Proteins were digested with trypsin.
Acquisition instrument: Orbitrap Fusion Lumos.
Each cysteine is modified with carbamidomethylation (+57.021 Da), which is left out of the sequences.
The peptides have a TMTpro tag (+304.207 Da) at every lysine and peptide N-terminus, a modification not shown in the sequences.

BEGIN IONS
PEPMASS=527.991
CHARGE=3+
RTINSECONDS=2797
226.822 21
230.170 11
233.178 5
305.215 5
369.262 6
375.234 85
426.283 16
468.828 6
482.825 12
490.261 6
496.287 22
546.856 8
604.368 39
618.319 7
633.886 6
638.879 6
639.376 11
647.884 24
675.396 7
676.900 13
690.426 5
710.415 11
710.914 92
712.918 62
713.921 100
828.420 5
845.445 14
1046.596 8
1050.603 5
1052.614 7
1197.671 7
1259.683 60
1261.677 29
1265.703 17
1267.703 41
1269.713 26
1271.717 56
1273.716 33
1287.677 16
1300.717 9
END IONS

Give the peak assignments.
- y3+, 375.234
- y4+, 490.261
- y5+, 618.319
- y7+, 845.445
- b1++, 369.262
- b2++, 426.283
- b3++, 482.825
- b4++, 546.856
- b5++, 604.368
- b6++, 647.884
- y7-NH3+, 828.420
- b6-H2O++, 638.879
- b6-NH3++, 639.376
- tag ion, 305.215

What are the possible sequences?
KNLQDSLR
Conf.: 0.99

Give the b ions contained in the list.
b1, b2, b3, b4, b5 and b6.

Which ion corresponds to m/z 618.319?
The peak at m/z 618.319 comes from y5+, that is, the last 5 residues (QDSLR), charge 1+.